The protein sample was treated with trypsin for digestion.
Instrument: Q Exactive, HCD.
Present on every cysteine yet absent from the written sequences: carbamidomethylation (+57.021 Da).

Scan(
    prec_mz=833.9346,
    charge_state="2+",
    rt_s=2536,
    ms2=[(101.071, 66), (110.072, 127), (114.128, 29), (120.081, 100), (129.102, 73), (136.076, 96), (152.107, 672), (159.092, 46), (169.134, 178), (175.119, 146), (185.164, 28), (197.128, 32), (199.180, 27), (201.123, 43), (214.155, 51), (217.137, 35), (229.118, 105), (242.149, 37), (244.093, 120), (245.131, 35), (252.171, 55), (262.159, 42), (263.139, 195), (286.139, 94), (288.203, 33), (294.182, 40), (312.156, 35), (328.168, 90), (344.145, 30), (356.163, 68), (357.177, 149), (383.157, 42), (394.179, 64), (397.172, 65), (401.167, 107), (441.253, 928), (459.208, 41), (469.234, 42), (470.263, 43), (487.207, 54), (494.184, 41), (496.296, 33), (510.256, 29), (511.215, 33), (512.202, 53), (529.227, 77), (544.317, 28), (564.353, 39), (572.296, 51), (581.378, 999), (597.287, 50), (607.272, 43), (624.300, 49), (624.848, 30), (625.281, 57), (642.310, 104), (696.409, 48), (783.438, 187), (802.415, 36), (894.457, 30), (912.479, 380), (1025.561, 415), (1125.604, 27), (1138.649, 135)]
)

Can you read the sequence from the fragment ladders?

For the precursor at m/z 833.9346 in charge state 2+, the neutral mass is 1665.855 Da.

Starting from water plus a proton (19.018), the y series reads from the C-terminus:
y1 175.119: +156.101 = R
y2 288.203: +113.084 = L/I
y4 581.378: +293.175 = possibly H + R (order not shown)
y5 696.409: +115.031 = D
y6 783.438: +87.029 = S
y7 912.479: +129.041 = E
y8 1025.561: +113.082 = L/I
y9 1138.649: +113.088 = L/I
From the final y ion to the whole peptide (MH+): 528.21 = a gap (residues unknown)

b ions, from the N-terminus, starting at a proton (1.007):
b? 286.139: +285.132 = possibly E + R, or V + W (order not shown)
b? 401.167: +115.028 = D
b? 529.227: +128.060 = Q
b? 642.310: +113.083 = L/I

Result: [gap 285.132]DQLLESD[gap 293.175]LR, incomplete where a mass is shown. Each L may be isoleucine.

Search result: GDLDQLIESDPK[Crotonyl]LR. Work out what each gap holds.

285.132 Da is GDL, whose residues add up to 285.132.
293.175 Da is PK[Crotonyl], whose residues add up to 293.174.
Its calculated mass is 1665.857 Da, and the precursor gives 1665.855.

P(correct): 0.99
Identified fragments:
101.07: Imm-Q
175.12: y1
201.12: internal DL-CO
214.16: internal QL-CO
229.12: internal DL
242.15: internal QL
244.09: internal DQ
286.14: b3
288.20: y2
294.18: internal PK[Crotonyl]
344.15: internal DLD
357.18: internal LDQ
383.16: b4-H2O
401.17: b4
470.26: internal LDQL
511.22: b5-H2O
512.20: b5-NH3
529.23: b5
564.35: y4-NH3
581.38: y4
624.30: b6-H2O
624.85: y10-H2O 2+
625.28: b6-NH3
642.31: b6
696.41: y5
783.44: y6
912.48: y7
1025.56: y8
1138.65: y9